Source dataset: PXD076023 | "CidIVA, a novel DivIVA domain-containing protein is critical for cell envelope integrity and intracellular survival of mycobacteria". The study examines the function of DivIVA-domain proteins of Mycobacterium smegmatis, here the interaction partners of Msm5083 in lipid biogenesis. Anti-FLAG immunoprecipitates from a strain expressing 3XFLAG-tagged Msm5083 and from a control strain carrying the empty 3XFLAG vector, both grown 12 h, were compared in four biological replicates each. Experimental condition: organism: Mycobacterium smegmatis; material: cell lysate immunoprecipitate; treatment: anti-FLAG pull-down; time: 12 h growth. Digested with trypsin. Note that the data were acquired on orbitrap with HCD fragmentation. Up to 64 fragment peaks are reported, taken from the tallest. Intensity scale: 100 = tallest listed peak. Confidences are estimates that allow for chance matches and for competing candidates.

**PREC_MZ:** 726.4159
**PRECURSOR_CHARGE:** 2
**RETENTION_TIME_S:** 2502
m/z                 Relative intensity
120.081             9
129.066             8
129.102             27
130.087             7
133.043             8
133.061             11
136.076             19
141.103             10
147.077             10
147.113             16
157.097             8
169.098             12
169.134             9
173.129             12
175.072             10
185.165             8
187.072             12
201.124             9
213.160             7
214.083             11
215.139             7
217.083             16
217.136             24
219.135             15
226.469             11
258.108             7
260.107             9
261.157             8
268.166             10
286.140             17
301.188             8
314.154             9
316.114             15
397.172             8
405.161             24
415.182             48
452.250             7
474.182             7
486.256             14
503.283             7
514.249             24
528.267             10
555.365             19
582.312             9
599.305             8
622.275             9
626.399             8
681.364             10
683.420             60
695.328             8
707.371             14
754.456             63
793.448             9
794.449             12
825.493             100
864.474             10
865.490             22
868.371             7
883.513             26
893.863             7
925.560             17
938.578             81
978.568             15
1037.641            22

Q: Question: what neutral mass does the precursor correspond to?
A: 1450.817 Da [(m/z − 1.00728) × 2].

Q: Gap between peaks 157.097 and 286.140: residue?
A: With a residue mass of 129.043, glutamate (E) matches the gap of 129.043.

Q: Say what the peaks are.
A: 129.066 AG internal, 129.102 a2, 141.103 AP-CO internal, 157.097 b2, 169.098 AP internal, 185.165 VI-CO internal, 187.072 GE internal, 213.160 VI internal, 268.166 PLG internal, 286.140 b3, 316.114 GEE internal, 397.172 b4-H2O, 415.182 b4, 486.256 a5, 514.249 b5, 555.365 y5, 626.399 y6, 683.420 y7, 754.456 y8, 825.493 y9, 938.578 y10, 1037.641 y11

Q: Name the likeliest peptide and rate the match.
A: {"VGEEVIAAGAPLGLR": 0.99}

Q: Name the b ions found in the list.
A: b2, b3, b4 and b5.

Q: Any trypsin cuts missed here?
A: Missed sites: 0.

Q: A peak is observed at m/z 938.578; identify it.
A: m/z 938.578 is labelled y10, which refers to the last 10 residues (IAAGAPLGLR), charge 1+.

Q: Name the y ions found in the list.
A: y5, y6, y7, y8, y9, y10 and y11.